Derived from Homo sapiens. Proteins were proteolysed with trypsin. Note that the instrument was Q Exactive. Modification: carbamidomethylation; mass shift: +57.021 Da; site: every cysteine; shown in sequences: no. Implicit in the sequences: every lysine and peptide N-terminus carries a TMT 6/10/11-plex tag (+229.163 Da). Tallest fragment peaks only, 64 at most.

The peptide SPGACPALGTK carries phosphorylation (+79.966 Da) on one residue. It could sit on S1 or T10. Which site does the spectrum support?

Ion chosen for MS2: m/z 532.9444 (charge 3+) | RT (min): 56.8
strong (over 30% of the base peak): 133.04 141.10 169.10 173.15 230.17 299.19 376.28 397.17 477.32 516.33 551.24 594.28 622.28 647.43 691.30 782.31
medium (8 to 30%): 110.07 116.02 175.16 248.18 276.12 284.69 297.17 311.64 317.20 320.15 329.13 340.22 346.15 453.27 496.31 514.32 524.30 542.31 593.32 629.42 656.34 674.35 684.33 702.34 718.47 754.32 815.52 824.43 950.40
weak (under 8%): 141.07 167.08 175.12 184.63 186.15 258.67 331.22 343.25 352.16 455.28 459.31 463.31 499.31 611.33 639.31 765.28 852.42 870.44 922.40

Modification at S1 explains b1 at 397.17, b3 at 551.24 and b4 at 622.28; modification at T10 does not. Localized to S1: S[Phospho]PGACPALGTK.

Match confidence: 0.99
Fragment assignments:
  376.28 y1
  477.32 y2
  647.43 y4
  718.47 y5
  815.52 y6
  397.17 b1
  551.24 b3
  622.28 b4
  782.31 b5
  950.40 b7
  459.31 y2-H2O
  516.33 y3-H2O
  258.67 y3-H2O²⁺
  629.42 y4-H2O
  453.27 b3-H3PO4
  524.30 b4-H3PO4
  684.33 b5-H3PO4
  852.42 b7-H3PO4
  594.28 a4
  754.32 a5
  922.40 a7
  141.10 int PA-CO
  169.10 int PA
  329.13 int ACP
  133.04 imm C(cam)
  230.17 cleaved tag